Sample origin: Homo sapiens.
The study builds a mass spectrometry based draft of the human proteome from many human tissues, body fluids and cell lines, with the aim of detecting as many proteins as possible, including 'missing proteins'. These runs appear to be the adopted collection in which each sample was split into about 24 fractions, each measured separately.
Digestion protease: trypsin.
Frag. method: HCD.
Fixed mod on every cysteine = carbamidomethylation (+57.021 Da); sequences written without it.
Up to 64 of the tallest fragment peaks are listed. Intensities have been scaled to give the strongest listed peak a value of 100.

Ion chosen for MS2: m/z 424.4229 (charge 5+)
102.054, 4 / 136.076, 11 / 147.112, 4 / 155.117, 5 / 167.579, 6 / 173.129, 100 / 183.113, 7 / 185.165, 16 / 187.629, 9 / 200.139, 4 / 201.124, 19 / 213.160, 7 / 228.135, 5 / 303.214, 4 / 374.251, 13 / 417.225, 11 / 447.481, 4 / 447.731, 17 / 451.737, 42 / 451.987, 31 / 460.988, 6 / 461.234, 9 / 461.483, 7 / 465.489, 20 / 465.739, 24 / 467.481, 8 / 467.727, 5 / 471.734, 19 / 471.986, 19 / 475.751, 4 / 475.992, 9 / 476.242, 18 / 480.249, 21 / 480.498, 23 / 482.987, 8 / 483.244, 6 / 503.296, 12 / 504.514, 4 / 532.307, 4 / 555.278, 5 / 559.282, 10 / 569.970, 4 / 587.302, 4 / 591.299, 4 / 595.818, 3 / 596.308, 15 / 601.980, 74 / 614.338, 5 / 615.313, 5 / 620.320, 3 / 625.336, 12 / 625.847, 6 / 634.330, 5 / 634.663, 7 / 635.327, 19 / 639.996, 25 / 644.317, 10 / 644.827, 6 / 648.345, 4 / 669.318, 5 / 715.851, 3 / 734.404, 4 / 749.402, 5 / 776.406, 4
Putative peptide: SLNPRWDGERLYQEARK
Certainty: almost certain, 99%
Also possible: none in contention
Error: +0.7 ppm; Protein's organism: Homo sapiens; Observed mass: 2117.078 Da; Residues whose order the peaks leave open: S1-L2, P4-D7, G8-E9, R10-Q13
Annotated peaks: a2 (173.129) | y14(3+) (601.980) | y15(3+) (639.996) | b2 (201.124) | y3 (374.251) | y4 (503.296) | y10(2+) (625.336) | y10(3+) (417.225) | Imm-Y (136.076) | y3(2+) (187.629) | b2-H2O (183.113) | Imm-E (102.054) | y2 (303.214) | y6-H2O (776.406) | y1 (147.112) | y8(2+) (532.307)